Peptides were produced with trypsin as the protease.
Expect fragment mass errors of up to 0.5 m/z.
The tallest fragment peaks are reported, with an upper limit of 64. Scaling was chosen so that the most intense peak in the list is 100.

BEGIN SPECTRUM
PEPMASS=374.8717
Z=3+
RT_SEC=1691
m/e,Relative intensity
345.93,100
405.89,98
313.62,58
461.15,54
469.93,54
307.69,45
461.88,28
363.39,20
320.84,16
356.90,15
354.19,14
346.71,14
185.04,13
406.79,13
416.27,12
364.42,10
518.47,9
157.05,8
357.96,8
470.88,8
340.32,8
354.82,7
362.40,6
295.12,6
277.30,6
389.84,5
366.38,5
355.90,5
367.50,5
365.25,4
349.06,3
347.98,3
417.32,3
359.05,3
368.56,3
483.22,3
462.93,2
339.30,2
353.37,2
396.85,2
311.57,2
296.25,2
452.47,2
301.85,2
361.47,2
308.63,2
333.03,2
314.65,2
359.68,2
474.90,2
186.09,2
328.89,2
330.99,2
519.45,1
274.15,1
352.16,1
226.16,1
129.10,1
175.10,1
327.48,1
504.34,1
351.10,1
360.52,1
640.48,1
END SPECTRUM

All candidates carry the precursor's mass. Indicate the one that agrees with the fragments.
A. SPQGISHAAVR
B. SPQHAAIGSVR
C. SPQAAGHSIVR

Answer: A

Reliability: firm
Matched peaks: 185.04 (b2), 295.12 (b3-18), 313.62 (y9^3), 320.84 (y6^2), 354.19 (b7^2), 389.84 (b8^2), 405.89 (y8^2), 416.27 (y4), 417.32 (y4 isotope), 469.93 (y9^2), 483.22 (b5), 518.47 (y10^2)